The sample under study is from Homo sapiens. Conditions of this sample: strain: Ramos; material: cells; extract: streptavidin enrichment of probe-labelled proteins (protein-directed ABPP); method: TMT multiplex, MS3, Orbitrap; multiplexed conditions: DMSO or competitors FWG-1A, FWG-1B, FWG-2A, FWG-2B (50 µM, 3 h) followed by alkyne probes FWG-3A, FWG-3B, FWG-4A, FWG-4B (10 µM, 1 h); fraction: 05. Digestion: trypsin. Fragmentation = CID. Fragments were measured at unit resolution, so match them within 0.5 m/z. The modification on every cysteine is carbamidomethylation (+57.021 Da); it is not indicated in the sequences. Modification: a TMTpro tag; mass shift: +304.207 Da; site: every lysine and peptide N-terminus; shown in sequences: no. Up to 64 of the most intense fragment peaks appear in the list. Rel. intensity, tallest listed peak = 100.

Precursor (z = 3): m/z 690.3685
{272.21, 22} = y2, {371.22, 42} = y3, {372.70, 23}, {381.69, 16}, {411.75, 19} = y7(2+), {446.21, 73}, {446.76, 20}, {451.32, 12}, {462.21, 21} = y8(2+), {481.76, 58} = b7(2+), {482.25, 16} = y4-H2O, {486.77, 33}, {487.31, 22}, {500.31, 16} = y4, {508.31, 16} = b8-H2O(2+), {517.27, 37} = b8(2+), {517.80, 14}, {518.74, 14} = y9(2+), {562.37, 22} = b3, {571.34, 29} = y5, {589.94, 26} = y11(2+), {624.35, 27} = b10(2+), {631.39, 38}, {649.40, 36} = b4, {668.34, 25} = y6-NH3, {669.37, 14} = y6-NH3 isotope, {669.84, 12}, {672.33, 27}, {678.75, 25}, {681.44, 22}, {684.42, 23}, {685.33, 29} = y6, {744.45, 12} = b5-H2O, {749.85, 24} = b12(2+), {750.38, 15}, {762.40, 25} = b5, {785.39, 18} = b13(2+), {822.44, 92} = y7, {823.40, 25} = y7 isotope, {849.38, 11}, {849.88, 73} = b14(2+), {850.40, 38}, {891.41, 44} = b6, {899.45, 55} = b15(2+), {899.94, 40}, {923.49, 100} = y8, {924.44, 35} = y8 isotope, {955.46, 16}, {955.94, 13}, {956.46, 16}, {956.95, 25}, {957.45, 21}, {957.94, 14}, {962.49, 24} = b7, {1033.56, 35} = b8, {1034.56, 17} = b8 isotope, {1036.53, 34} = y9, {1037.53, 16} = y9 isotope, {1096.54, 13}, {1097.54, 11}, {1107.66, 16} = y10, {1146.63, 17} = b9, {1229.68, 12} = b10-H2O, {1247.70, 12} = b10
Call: GAESLEAALTHNAEVPR
Confidence in the match: very strong
Molecular formula: C82[13C]7H146N24[15N]2O30
Mass error: -1.8 ppm
Explained intensity: 66%
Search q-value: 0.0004
Source protein: Arf-GAP with coiled-coil, ANK repeat and PH domain-containing protein 1 (ACAP1, Q15027)
Position in protein: 130-146
Order taken from the database: G1-E3, P16-R17